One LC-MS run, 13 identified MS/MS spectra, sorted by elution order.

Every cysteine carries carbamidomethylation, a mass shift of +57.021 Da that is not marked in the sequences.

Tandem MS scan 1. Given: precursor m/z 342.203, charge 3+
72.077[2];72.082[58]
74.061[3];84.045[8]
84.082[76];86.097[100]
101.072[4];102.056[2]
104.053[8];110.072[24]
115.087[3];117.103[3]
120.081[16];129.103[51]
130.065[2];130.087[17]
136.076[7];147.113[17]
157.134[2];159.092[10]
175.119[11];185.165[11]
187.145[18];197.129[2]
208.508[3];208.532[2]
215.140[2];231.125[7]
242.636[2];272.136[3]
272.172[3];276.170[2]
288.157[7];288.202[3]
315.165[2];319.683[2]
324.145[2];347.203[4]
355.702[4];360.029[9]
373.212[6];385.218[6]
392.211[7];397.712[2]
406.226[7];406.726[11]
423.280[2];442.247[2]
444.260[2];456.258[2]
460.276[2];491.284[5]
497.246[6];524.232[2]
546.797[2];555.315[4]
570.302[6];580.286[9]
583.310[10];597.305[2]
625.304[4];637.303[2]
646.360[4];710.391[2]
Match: LKHWEAIK (prob. 99%)
Peak annotations: 74.06 (y1^2), 84.05 (imm E-H2O), 84.08 (imm K-NH3), 86.10 (imm L/I), 102.06 (imm E), 110.07 (imm H), 129.10 (y1-H2O), 130.09 (y1-NH3), 147.11 (y1), 159.09 (imm W), 315.17 (y5-NH3^2), 392.21 (y6^2), 456.26 (y7^2), 460.28 (y4), 646.36 (y5)

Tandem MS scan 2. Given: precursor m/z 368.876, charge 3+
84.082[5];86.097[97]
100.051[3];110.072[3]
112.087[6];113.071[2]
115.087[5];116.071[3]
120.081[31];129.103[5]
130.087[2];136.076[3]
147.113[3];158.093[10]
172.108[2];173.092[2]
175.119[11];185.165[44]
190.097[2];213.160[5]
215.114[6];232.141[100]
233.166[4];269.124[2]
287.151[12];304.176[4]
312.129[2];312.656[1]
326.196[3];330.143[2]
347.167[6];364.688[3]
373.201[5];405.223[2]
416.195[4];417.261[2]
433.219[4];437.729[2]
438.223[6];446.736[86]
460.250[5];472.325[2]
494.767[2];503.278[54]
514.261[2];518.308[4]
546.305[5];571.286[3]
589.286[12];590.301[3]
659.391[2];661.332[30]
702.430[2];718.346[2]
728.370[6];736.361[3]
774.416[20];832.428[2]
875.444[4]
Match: VIFREIDGR (prob. 99%)
Peak annotations: 86.10 (imm L/I), 112.09 (imm R-NH3), 120.08 (imm F), 158.09 (y1-NH3), 175.12 (y1), 185.17 (a2), 213.16 (b2), 215.11 (y2-NH3), 232.14 (y2), 304.18 (internal FR), 330.14 (y3-NH3), 347.17 (y3), 364.69 (y6-NH3^2), 373.20 (y6^2), 417.26 (internal IFR), 433.22 (internal FRE), 437.73 (y7-H2O^2), 438.22 (y7-NH3^2), 446.74 (y7^2), 460.25 (y4), 494.77 (y8-NH3^2), 503.28 (y8^2), 514.26 (internal REID), 546.31 (internal IFRE), 571.29 (y5-H2O), 728.37 (y6-NH3), 875.44 (y7-NH3)

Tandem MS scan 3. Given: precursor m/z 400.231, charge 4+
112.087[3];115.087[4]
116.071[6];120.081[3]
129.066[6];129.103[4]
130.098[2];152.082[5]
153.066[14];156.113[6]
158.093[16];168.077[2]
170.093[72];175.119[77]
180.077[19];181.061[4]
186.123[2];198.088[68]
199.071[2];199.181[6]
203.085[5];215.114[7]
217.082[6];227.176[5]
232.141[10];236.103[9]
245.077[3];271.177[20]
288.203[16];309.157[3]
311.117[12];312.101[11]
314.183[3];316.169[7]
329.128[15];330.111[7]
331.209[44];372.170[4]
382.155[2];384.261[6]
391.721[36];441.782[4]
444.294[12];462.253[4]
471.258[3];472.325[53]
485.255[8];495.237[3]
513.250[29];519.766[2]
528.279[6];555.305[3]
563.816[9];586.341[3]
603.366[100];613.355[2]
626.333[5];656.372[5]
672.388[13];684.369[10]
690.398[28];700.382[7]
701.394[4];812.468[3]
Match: DELRGLKENVIVGR (prob. 99%)
Peak annotations: 112.09 (imm R-NH3), 158.09 (y1-NH3), 175.12 (y1), 215.11 (y2-NH3), 217.08 (a2), 232.14 (y2), 245.08 (b2), 314.18 (y3-NH3), 331.21 (y3), 444.29 (y4), 462.25 (b8-H2O^2), 471.26 (b8^2), 519.77 (b9-NH3^2), 528.28 (b9^2), 656.37 (a6), 684.37 (b6), 812.47 (b7)

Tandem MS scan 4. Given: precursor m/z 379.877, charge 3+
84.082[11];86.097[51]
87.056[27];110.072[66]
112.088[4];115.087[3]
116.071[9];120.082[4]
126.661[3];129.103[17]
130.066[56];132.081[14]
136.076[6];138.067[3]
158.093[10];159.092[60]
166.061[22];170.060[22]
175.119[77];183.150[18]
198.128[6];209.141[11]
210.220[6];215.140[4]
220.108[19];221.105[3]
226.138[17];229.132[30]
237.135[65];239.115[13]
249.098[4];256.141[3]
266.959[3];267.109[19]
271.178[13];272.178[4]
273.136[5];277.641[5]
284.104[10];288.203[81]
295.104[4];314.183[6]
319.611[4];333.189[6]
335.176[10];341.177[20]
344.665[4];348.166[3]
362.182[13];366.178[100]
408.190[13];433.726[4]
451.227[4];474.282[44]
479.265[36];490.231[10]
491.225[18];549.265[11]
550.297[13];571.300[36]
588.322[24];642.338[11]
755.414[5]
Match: VHELANWLR (prob. 99%)
Peak annotations: 86.10 (imm L/I), 87.06 (imm N), 110.07 (imm H), 112.09 (imm R-NH3), 158.09 (y1-NH3), 159.09 (imm W), 175.12 (y1), 209.14 (a2), 229.13 (y3-NH3^2), 237.14 (b2), 239.12 (internal HE-CO), 249.10 (internal HE-H2O), 267.11 (internal HE), 271.18 (y2-NH3), 288.20 (y2), 348.17 (b3-H2O), 366.18 (b3), 474.28 (y3), 479.27 (b4), 550.30 (b5), 571.30 (y4-NH3), 588.32 (y4), 642.34 (y5-NH3), 755.41 (y6-NH3)

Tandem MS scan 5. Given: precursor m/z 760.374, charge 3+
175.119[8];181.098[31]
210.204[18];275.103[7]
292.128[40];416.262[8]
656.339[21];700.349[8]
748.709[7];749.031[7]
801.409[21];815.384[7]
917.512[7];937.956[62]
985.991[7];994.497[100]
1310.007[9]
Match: YQLGSEHAERTGEYLEGIAR (prob. 90%)
Peak annotations: 175.12 (y1), 275.10 (b2-NH3), 292.13 (b2), 416.26 (y4), 801.41 (y14^2), 937.96 (y17^2), 985.99 (y18-NH3^2), 994.50 (y18^2)

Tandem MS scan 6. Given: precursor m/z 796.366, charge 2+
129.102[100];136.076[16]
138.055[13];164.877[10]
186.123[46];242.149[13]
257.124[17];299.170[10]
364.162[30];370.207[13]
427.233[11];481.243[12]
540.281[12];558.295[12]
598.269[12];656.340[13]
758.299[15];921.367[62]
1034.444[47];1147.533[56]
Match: DGSGKLLYCSFCGK (prob. 90%)
Peak annotations: 129.10 (y1-H2O), 136.08 (imm Y), 186.12 (y2-H2O), 364.16 (y3), 540.28 (b6-H2O), 558.30 (b6), 598.27 (y5), 758.30 (y6), 921.37 (y7), 1034.44 (y8), 1147.53 (y9)

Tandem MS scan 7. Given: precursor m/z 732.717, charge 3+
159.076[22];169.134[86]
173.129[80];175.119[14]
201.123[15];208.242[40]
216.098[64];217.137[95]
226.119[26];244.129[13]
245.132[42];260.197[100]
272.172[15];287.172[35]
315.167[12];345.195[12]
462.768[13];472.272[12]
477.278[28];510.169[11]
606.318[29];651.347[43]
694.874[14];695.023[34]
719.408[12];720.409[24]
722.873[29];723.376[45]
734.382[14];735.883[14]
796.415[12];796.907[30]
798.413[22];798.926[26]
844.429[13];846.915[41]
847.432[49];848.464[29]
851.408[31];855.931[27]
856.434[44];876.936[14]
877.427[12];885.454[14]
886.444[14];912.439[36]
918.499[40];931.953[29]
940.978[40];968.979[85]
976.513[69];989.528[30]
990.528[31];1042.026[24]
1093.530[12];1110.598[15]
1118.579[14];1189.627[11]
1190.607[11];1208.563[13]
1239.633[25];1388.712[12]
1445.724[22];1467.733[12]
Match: IMAGIDKDIEGEARPQPDIK (prob. 99%)
Peak annotations: 217.14 (a2), 245.13 (b2), 260.20 (y2), 462.77 (y8^2), 472.27 (y4), 695.02 (y19^3), 734.38 (y13^2), 798.41 (y14^2), 844.43 (b8), 846.92 (y15-H2O^2), 847.43 (y15-NH3^2), 855.93 (y15^2), 856.43 (y15^2 iso1), 940.98 (y17^2), 968.98 (b18^2), 976.51 (y18^2), 1042.03 (y19^2), 1110.60 (y10), 1239.63 (y11), 1467.73 (y13)

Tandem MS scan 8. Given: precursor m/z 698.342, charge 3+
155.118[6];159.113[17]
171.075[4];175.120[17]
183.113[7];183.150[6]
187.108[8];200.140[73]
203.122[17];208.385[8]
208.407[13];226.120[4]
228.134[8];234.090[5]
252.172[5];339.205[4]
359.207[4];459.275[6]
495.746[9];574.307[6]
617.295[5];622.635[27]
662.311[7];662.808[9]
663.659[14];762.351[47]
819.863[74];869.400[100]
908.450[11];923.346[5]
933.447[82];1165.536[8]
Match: NIKVDEAGFEAAMEEQRR (prob. 90%)
Peak annotations: 175.12 (y1), 200.14 (a2), 228.13 (b2), 339.21 (b3-NH3), 495.75 (y8^2), 622.64 (y16^3), 662.31 (y11^2), 662.81 (y11^2 iso1), 762.35 (y13^2), 819.86 (y14^2), 869.40 (y15^2), 933.45 (y16^2)

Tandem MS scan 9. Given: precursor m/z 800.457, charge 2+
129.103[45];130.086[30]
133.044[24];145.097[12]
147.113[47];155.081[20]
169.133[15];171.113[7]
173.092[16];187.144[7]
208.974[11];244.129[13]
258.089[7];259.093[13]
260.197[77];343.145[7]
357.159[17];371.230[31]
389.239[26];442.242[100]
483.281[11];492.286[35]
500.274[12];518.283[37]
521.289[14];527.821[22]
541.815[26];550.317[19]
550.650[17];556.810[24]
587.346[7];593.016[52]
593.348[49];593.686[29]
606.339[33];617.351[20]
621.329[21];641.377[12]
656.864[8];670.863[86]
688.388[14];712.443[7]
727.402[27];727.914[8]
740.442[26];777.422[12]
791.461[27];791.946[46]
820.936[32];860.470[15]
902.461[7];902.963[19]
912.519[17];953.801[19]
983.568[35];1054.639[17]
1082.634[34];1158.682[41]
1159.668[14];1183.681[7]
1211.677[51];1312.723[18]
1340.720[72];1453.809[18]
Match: RGIDKAVTAAVEELK (prob. 99%)
Peak annotations: 129.10 (y1-H2O), 130.09 (y1-NH3), 145.10 (internal TA-CO), 147.11 (y1), 155.08 (internal TA-H2O), 171.11 (internal GI), 173.09 (internal TA), 244.13 (internal DK), 259.09 (internal EE), 260.20 (y2), 371.23 (y3-H2O), 389.24 (y3), 442.24 (b4), 483.28 (b10-H2O^2), 492.29 (b10^2), 500.27 (y4-H2O), 518.28 (y4), 541.82 (b11^2), 606.34 (b12^2), 617.35 (y5), 641.38 (b6), 670.86 (b13^2), 688.39 (y6), 712.44 (a7), 727.40 (b14^2), 740.44 (b7), 791.46 (p-H2O^2), 791.95 (p-NH3^2), 860.47 (y8), 912.52 (b9), 983.57 (b10), 1054.64 (a11), 1082.63 (b11), 1158.68 (y11), 1183.68 (a12), 1211.68 (b12), 1312.72 (a13), 1340.72 (b13), 1453.81 (b14)

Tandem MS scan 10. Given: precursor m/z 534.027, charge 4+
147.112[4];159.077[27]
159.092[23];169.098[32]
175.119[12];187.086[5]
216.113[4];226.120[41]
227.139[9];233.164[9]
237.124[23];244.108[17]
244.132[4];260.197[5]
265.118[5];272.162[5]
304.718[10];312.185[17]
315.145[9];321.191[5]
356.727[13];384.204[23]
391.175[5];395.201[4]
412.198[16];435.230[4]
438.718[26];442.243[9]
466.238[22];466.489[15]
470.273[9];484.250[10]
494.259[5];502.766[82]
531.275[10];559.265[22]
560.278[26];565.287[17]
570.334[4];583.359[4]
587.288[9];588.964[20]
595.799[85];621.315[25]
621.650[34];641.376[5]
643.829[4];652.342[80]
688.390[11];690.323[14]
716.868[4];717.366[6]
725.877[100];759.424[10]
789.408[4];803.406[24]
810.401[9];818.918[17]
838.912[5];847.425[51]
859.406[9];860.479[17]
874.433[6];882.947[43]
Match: SALPAGWFIADKSGAGERGSR (prob. 99%)
Peak annotations: 159.08 (b2), 159.09 (imm W), 169.10 (internal PA), 175.12 (y1), 216.11 (internal GW-CO), 226.12 (internal PAG), 244.11 (internal GW), 244.13 (internal DK), 272.16 (b3), 315.15 (internal AGW), 391.18 (internal GWF), 395.20 (y8^2), 412.20 (internal PAGW), 435.23 (y13^3), 438.72 (y9^2), 466.24 (y18^4), 466.49 (y18^4 iso1), 484.25 (y14^3), 494.26 (y10-NH3^2), 502.77 (y10^2), 559.27 (internal PAGWF), 560.28 (y11^2), 565.29 (y16^3), 587.29 (y5-NH3), 588.96 (y17^3), 595.80 (y12^2), 621.32 (y18^3), 621.65 (y18^3 iso1), 643.83 (y13-NH3^2), 652.34 (y13^2), 716.87 (y14-H2O^2), 717.37 (y14-NH3^2), 725.88 (y14^2), 789.41 (y8), 810.40 (y15-NH3^2), 818.92 (y15^2), 838.91 (y16-NH3^2), 847.43 (y16^2), 859.41 (y9-NH3), 874.43 (y17-NH3^2), 882.95 (y17^2)
Further peaks fit a co-eluting peptide: RGIDKAVTAAVEELK (3+, m/z 533.97): 147.11 (y1), 260.20 (y2), 442.24 (b4), 570.33 (b5), 641.38 (b6), 688.39 (y6), 759.42 (y7), 860.48 (y8)

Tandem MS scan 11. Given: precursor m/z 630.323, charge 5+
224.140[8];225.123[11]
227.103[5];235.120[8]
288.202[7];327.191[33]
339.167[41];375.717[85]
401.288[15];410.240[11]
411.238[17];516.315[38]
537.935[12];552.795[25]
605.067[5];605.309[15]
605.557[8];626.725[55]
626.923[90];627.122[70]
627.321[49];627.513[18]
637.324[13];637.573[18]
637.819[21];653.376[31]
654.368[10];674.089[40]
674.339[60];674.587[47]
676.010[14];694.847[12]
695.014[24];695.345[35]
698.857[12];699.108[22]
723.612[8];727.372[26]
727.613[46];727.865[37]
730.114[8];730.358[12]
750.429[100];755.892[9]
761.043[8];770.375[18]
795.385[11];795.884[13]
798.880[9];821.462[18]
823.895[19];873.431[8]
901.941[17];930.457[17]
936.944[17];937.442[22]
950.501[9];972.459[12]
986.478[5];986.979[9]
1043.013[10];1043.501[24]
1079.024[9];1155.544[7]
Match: QLNVFEGERVERGDVISDGPEAPHDILR (prob. 90%)
Peak annotations: 224.14 (b2-H2O), 225.12 (b2-NH3), 227.10 (internal PE), 235.12 (internal PH), 288.20 (y2), 327.19 (y5^2), 339.17 (b3-NH3), 375.72 (y6^2), 401.29 (y3), 411.24 (y7^2), 516.32 (y4), 552.80 (y10^2), 626.73 (p-H2O^5), 626.92 (p-NH3^5), 627.12 (p-NH3^5 iso1), 627.32 (p-NH3^5 iso2), 653.38 (y5), 750.43 (y6), 770.38 (b7-H2O), 821.46 (y7), 950.50 (y8), 1155.54 (b21-NH3^2)

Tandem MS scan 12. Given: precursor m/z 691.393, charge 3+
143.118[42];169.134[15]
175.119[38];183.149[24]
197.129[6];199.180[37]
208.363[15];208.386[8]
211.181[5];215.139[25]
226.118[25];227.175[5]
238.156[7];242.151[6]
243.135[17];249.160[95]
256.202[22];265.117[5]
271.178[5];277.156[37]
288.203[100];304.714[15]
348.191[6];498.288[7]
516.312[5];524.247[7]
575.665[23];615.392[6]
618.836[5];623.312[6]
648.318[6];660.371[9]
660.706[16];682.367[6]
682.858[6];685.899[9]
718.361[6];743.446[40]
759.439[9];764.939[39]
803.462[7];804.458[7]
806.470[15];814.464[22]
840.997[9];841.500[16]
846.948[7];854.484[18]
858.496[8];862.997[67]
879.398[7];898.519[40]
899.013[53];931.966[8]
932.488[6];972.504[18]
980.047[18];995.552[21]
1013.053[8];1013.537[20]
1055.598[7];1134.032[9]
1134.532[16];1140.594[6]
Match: IYAPVGTHETLLAYLVRR (prob. 90%)
Peak annotations: 175.12 (y1), 249.16 (a2), 277.16 (b2), 348.19 (b3), 575.67 (y15^3), 685.90 (y11^2), 764.94 (y13^2), 814.46 (y14^2), 854.48 (y15-NH3^2), 863.00 (y15^2), 898.52 (y16^2), 899.01 (y16^2 iso1), 980.05 (y17^2)

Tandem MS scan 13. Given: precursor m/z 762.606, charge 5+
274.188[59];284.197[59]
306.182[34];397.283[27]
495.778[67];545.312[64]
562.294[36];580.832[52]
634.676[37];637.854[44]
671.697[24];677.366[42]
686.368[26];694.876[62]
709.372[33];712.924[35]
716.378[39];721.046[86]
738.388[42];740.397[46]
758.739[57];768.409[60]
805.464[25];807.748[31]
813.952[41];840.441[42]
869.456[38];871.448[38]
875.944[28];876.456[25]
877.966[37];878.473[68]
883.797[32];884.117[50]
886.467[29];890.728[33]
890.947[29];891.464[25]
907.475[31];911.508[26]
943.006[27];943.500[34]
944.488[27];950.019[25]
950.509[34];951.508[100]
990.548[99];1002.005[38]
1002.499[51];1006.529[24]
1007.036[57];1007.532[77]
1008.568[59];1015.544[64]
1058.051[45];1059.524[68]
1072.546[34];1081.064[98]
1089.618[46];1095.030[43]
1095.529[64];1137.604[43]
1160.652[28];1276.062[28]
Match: LHALRVDGGAVANNFLMQFQSDILGTRVERPEVR (prob. 90%)
Peak annotations: 274.19 (y2), 284.20 (internal ILG), 495.78 (b10^2), 545.31 (b11^2), 580.83 (b12^2), 634.68 (y16^3), 637.85 (b13^2), 677.37 (y17^3), 686.37 (b14-NH3^2), 694.88 (b14^2), 712.92 (y12^2), 721.05 (y18^3), 758.74 (y19^3), 768.41 (b15^2), 805.46 (b7), 813.95 (y14^2), 883.80 (y22^3), 907.48 (y23^3), 943.01 (y16-NH3^2), 943.50 (y16-NH3^2 iso1), 951.51 (y16^2), 990.55 (b10), 1006.53 (y17-H2O^2), 1007.04 (y17-NH3^2), 1007.53 (y17-NH3^2 iso1), 1015.54 (y17^2), 1072.55 (y18-NH3^2), 1081.06 (y18^2), 1089.62 (b11), 1137.60 (y19^2), 1160.65 (b12)

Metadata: The digest was prepared with trypsin. Recorded with HCD fragmentation (instrument: Q Exactive).